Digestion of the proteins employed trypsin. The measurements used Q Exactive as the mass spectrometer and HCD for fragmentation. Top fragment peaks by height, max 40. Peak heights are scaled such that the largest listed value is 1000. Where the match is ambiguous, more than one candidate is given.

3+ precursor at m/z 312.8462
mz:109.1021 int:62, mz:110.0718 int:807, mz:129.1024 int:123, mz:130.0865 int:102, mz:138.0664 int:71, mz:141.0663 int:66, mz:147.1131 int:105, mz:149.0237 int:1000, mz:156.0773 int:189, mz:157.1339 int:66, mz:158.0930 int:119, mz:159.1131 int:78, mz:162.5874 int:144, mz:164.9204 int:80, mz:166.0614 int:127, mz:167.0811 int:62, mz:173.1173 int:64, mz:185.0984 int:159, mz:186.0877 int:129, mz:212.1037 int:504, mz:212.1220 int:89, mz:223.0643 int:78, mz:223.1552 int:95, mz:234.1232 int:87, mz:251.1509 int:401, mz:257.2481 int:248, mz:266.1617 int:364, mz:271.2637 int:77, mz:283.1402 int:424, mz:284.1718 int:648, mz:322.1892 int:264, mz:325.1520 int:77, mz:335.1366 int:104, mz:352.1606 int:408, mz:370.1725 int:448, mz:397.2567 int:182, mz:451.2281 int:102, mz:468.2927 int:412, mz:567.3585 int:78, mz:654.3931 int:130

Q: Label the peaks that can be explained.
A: 147.1131 -> y1 +K, 284.1718 -> y2 +H, 397.2567 -> y3 +L, 468.2927 -> y4 +A, 567.3585 -> y5 +V, 654.3931 -> y6 +S, 212.1037 -> b2 +PN, 283.1402 -> b3 +A, 370.1725 -> b4 +S, 129.1024 -> y1-18, 130.0865 -> y1-17, 266.1617 -> y2-18, 352.1606 -> b4-18, 451.2281 -> b5-18, 158.0930 -> int(NA-28), 186.0877 -> int(NA), 223.1552 -> int(LH-28), 251.1509 -> int(LH), 322.1892 -> int(ALH), 110.0718 -> imm H

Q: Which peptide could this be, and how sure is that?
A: PNASVALHK, probability 0.99

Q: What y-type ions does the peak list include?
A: y1, y2, y3, y4, y5 and y6.

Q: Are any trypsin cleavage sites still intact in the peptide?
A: None present.

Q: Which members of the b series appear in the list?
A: b2, b3 and b4.